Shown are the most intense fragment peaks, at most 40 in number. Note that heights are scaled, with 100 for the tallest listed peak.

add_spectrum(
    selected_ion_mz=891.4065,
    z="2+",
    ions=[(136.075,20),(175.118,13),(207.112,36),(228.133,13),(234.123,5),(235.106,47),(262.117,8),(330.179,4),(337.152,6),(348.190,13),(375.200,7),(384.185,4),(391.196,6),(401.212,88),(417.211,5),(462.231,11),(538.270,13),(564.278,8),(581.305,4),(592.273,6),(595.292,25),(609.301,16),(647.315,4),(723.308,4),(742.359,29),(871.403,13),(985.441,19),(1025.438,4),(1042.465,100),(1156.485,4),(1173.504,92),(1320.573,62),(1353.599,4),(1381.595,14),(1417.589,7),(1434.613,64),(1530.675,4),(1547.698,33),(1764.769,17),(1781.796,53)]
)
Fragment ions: 136.075: imm Y | 175.118: y1 | 207.112: a2 | 228.133: LN internal | 234.123: NF-28 internal | 235.106: b2 | 262.117: NF internal | 330.179: b3-18 | 348.190: b3 | 375.200: LNF internal | 384.185: y3-17 | 391.196: YLN internal | 401.212: y3 | 462.231: b4 | 538.270: y4 | 581.305: a5 | 592.273: b5-17 | 595.292: y5 | 609.301: b5 | 723.308: b6-17 | 742.359: y6 | 871.403: y7 | 985.441: y8 | 1025.438: y9-17 | 1042.465: y9 | 1156.485: y10-17 | 1173.504: y10 | 1320.573: y11 | 1353.599: a12 | 1381.595: b12 | 1417.589: y12-17 | 1434.613: y12 | 1530.675: y13-17 | 1547.698: y13 | 1781.796: p
Sequence: AYLNFMGNEFGHPER, 99%
Modified residues: none | Elemental formula: C80H112N22O23S | Precursor error: -0.4 ppm | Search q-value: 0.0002 | Order not fixed by the main ion series: A1-Y2, P13-E14

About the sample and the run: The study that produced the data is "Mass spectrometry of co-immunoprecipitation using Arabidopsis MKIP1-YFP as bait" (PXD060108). Species of origin: Arabidopsis thaliana. Sample conditions: strain: Col-0; extract: anti-YFP co-immunoprecipitate. The proteins underwent trypsin digestion. Run on Q Exactive. Charge deconvolution was applied to those fragments whose charge was readable.